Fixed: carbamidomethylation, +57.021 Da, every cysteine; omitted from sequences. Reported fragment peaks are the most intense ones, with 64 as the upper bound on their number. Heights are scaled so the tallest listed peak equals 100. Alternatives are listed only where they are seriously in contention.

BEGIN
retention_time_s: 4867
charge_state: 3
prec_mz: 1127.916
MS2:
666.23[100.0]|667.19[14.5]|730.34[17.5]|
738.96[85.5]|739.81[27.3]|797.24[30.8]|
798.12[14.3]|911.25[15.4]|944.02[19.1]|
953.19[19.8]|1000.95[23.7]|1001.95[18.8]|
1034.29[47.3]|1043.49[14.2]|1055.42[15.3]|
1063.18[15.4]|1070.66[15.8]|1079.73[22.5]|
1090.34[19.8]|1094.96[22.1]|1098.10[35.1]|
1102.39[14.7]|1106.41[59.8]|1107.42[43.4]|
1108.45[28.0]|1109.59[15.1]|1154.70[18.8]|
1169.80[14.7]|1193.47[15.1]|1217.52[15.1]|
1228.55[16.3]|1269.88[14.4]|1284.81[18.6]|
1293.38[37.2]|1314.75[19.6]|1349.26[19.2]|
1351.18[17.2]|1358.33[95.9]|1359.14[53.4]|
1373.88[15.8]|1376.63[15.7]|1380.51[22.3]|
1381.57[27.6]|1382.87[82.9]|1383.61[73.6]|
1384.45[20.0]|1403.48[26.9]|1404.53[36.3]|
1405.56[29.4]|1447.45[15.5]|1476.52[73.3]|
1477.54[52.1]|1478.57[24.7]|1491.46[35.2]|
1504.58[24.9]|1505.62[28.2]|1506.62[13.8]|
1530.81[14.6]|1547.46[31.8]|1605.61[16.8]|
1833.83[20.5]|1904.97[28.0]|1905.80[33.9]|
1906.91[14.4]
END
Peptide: STVLSEPVLFLKPSTAYAPEGSPVLMPAYCR via the M+1 peak - strong, 90%
Bonds covered: 14 of 30
Marked peaks: 666.23 y5; 797.24 y6; 1106.41 y9; 1193.47 y10; 1476.52 y13; 738.96 y13++; 1034.29 y19++; 1098.10 y20++; 1154.70 y21++; 1228.55 y22++; 1284.81 y23++; 1382.87 y25++; 1447.45 y26++; 1547.46 y28++; 1314.75 b12; 1833.83 b17; 1904.97 b18; 953.19 b18++; 1094.96 b21++; 1358.33 b26++; 1055.42 b10-H2O; 944.02 b18-H2O++; 1349.26 b26-H2O++; 667.19 y5 isotope; 798.12 y6 isotope; 1107.42 y9 isotope; 1477.54 y13 isotope; 1905.80 b18 isotope

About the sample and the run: The proteins were cleaved with trypsin. For these spectra the fragmentation method was CID. MS2 resolution: low (0.5 m/z tolerance).